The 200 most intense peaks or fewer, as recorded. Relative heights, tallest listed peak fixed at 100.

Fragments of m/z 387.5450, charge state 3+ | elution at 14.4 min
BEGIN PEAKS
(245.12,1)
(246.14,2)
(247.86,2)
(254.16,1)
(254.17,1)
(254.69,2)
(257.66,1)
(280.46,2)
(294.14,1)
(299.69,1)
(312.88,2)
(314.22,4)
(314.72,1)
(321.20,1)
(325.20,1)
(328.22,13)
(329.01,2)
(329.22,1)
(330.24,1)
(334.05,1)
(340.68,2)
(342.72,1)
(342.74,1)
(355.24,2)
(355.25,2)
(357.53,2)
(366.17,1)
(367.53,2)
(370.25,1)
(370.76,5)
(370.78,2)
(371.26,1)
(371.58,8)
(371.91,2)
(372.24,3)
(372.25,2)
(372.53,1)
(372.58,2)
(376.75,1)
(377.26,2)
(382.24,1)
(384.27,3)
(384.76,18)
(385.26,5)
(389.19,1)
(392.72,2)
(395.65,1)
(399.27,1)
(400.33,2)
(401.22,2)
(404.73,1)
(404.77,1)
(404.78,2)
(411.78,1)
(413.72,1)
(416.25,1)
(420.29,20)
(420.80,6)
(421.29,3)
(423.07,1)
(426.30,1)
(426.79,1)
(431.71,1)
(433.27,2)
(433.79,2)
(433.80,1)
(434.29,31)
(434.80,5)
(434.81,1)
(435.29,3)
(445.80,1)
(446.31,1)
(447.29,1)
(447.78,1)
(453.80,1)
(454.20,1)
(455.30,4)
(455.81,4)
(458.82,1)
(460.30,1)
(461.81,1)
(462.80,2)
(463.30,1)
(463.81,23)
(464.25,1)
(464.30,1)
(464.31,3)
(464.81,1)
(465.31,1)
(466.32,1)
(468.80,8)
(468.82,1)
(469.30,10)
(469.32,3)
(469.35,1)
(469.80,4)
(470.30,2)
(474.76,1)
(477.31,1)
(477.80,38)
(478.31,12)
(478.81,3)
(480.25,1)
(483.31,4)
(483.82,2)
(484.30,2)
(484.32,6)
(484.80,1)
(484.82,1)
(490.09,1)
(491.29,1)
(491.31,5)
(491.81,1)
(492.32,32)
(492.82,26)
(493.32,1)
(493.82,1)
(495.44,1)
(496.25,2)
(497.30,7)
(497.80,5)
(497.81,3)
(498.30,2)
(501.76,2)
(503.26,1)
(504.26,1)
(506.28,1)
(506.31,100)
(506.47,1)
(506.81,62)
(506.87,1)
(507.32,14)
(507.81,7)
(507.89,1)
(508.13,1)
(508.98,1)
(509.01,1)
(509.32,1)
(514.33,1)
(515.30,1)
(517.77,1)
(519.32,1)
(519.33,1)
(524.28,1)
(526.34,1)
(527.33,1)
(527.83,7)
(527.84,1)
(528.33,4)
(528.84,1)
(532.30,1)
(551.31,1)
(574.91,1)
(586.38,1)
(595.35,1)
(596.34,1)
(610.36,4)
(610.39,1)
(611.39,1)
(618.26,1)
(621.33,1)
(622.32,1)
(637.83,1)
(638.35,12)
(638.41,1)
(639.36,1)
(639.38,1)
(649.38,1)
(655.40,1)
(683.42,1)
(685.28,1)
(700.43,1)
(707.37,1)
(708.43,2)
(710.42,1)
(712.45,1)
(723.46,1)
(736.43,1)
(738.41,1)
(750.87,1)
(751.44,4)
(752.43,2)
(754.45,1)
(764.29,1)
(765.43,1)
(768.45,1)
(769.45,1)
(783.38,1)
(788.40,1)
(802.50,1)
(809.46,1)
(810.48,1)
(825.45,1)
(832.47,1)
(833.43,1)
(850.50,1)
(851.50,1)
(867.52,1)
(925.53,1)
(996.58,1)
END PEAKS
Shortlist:
  RVNREIVSGM [75%]
Precursor neutral mass: 1159.613 Da
Labelled peaks: b5 2+ = 328.22 | b6 2+ = 384.76 | b7 2+ = 434.29 | b8-H2O 2+ = 468.80 | b8 2+ = 477.80 | y5 or b9 2+ = 506.31 | b5-NH3 = 638.35

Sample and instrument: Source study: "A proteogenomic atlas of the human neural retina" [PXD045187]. Taxonomy: Homo sapiens. Conditions of this sample: material: neural retina; clinical group: healthy (no visual impairment). Protease: chymotrypsin. What were the spectra measured on? timsTOF Pro 2. Expect fragment mass errors of up to 0.5 m/z.